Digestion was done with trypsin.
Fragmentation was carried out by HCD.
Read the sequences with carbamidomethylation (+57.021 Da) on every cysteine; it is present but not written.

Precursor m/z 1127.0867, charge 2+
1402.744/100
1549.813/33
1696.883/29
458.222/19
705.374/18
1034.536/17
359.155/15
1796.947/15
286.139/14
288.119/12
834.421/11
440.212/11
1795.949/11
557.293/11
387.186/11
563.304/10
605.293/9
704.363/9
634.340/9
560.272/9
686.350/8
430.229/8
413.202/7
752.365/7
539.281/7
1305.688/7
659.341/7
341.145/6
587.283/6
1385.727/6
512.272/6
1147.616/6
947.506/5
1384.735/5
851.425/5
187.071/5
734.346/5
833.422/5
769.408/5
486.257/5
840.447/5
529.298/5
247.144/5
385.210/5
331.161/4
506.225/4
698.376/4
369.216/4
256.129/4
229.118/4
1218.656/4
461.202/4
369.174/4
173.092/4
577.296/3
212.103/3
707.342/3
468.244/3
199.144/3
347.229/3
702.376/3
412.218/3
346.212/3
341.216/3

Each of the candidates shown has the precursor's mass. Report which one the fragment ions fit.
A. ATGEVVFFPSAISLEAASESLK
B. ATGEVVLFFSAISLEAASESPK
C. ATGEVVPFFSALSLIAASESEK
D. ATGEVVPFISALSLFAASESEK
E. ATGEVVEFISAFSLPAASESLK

Best fit: A

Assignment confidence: very strong, 99%
Fragment annotation: 173.092 (b2) | 187.071 (int. GE) | 199.144 (int. VV) | 212.103 (b3-H2O) | 229.118 (int. EV) | 247.144 (int. VF) | 256.129 (int. PSA) | 286.139 (int. GEV) | 288.119 (int. TGE) | 331.161 (a4) | 341.145 (b4-H2O) | 346.212 (int. VVF) | 347.229 (y3) | 359.155 (b4) | 369.216 (int. PSAI) | 385.210 (int. GEVV) | 387.186 (int. TGEV) | 430.229 (a5) | 440.212 (b5-H2O) | 458.222 (b5) | 529.298 (a6) | 539.281 (b6-H2O) | 557.293 (b6) | 563.304 (y5) | 634.340 (y6) | 686.350 (b7-H2O) | 704.363 (b7) | 705.374 (y7) | 833.422 (b8-H2O) | 834.421 (y8) | 851.425 (b8) | 947.506 (y9) | 1034.536 (y10) | 1147.616 (y11) | 1218.656 (y12) | 1305.688 (y13) | 1384.735 (y14-H2O) | 1385.727 (y14-NH3) | 1402.744 (y14) | 1549.813 (y15) | 1696.883 (y16) | 1795.949 (y17) | 1796.947 (y17 isotope)